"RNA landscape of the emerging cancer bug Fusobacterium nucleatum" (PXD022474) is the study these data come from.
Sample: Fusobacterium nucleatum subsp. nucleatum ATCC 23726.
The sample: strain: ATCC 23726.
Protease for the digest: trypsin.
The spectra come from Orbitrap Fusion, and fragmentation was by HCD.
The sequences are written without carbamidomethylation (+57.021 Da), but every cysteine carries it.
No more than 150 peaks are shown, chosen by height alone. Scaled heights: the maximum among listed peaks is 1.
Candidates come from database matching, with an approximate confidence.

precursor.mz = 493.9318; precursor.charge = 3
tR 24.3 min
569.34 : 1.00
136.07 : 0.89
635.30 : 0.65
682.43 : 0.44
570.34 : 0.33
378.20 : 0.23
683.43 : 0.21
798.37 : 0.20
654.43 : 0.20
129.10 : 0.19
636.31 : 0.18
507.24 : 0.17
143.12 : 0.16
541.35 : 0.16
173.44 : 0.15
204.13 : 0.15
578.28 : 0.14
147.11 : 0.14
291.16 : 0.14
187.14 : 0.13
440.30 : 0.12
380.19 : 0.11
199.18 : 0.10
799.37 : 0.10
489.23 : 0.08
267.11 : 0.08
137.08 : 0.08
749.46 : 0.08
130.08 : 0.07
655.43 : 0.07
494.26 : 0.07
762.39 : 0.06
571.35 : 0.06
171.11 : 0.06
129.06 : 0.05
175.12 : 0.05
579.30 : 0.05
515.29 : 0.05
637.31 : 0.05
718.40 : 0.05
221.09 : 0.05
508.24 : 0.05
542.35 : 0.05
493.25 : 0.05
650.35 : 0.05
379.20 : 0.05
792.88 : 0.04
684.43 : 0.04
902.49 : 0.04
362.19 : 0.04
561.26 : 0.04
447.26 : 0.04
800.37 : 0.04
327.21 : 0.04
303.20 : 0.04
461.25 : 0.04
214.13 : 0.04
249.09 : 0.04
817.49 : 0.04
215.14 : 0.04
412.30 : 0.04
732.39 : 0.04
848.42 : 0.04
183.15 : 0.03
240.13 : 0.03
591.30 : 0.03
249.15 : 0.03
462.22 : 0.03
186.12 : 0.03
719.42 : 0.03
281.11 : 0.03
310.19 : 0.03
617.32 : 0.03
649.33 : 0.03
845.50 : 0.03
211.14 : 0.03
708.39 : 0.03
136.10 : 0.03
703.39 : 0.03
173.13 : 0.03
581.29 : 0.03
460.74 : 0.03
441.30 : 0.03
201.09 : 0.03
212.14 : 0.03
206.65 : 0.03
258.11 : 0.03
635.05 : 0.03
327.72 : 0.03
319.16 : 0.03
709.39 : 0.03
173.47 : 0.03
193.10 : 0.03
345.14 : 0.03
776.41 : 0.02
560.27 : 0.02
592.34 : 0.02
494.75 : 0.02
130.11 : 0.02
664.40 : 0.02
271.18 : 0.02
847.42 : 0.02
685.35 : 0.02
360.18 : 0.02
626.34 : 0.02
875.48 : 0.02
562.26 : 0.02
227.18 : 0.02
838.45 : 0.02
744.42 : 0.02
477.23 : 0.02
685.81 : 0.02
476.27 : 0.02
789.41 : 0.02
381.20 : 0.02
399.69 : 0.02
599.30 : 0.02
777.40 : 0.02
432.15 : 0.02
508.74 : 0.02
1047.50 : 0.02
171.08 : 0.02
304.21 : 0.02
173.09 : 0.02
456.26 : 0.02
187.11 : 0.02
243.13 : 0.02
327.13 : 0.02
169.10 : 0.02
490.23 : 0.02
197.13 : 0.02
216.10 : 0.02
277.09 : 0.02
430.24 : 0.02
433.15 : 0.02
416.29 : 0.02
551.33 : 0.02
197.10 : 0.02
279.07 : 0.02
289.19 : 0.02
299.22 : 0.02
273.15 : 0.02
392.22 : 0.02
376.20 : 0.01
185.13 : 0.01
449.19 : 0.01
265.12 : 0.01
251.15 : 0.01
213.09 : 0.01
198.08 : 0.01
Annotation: 147.11 -> y(1) +K | 204.13 -> y(2) +G | 291.16 -> y(3) +S | 378.20 -> y(4) +S | 507.24 -> y(5) +E | 578.28 -> y(6) +A | 635.30 -> y(7) +G | 798.37 -> y(8) +Y | 399.69 -> y(8)++ | 327.21 -> b(3) +GRI | 440.30 -> b(4) +I | 569.34 -> b(5) +E | 682.43 -> b(6) +I | 845.50 -> b(7) +Y | 130.08 -> y(1)-NH3 | 186.12 -> y(2)-H2O | 273.15 -> y(3)-H2O | 360.18 -> y(4)-H2O | 489.23 -> y(5)-H2O | 560.27 -> y(6)-H2O | 561.26 -> y(6)-NH3 | 310.19 -> b(3)-NH3 | 212.14 -> b(4)-NH3++ | 551.33 -> b(5)-H2O | 299.22 -> a(3) | 412.30 -> a(4) | 541.35 -> a(5) | 654.43 -> a(6) | 817.49 -> a(7) | 193.10 -> YG-CO internal | 199.18 -> II-CO internal | 201.09 -> AE internal | 215.14 -> IE-CO internal | 221.09 -> YG internal | 227.18 -> II internal | 243.13 -> IE internal | 345.14 -> GAES internal | 136.07 -> Y immonium | 137.08 -> Y immonium isotope | 379.20 -> y(4) isotope | 441.30 -> b(4) isotope | 490.23 -> y(5)-H2O isotope | 542.35 -> a(5) isotope | 570.34 -> b(5) isotope | 571.35 -> b(5) 2nd isotope | 636.31 -> y(7) isotope | 637.31 -> y(7) 2nd isotope | 655.43 -> a(6) isotope | 683.43 -> b(6) isotope | 684.43 -> b(6) 2nd isotope | 799.37 -> y(8) isotope | 800.37 -> y(8) 2nd isotope
First choice: GRIIEIYGAESSGK
Estimated confidence: 0.99
Mods: none
Molecular formula: C64H106N18O22
Share of listed intensity explained: 66%
Bond coverage: 11 of 13
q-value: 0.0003
Protein: Protein RecA (recA, Q8RFY0)
Taxon: Fusobacterium nucleatum
Neutral mass: 1478.774 Da
Order not fixed by the main ion series: G1-I3